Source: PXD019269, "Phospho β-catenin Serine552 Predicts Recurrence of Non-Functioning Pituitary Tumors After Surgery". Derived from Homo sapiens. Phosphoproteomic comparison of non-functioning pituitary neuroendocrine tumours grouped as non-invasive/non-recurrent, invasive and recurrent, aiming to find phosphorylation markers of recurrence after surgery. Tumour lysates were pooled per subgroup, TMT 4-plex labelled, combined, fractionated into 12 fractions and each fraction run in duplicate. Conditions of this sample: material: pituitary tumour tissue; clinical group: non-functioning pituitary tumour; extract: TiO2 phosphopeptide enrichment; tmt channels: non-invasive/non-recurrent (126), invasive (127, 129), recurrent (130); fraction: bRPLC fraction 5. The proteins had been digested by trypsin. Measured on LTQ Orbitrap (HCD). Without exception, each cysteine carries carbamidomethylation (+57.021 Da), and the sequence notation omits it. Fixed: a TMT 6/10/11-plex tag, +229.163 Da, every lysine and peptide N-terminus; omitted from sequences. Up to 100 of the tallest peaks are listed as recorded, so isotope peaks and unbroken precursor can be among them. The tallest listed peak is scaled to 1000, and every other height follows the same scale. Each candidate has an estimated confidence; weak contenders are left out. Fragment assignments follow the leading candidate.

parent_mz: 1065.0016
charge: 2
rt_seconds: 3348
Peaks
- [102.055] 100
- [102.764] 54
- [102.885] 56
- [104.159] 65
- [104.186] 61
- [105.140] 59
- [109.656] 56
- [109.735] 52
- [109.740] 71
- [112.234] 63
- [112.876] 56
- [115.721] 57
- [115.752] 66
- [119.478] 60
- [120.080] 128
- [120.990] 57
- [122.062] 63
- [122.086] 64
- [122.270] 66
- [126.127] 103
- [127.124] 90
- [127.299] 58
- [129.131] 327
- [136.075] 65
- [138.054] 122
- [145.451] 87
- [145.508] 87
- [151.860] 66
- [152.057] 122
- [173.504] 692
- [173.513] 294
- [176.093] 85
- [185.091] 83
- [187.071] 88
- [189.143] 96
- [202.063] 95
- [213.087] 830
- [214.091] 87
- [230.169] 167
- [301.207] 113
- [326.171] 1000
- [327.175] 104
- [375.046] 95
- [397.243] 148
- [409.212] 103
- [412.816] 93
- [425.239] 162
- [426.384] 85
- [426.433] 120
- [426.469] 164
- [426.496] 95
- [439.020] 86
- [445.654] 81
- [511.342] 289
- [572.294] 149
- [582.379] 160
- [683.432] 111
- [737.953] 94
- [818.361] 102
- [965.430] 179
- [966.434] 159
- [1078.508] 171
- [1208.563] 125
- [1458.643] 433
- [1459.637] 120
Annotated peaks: 572.29 = y5, 301.21 = b1 +A, 511.34 = b3 +PL, 582.38 = b4 +A, 683.43 = b5 +T, 1458.64 = b12, 102.06 = imm. E, 230.17 = tag ion, 126.13 = reporter, 127.12 = reporter, 129.13 = reporter, 1459.64 = b12 M+1
Peptide matches:
  APLATGEDDDDEVPDLVE (confidence 80%)
Precursor neutral mass: 2127.989 Da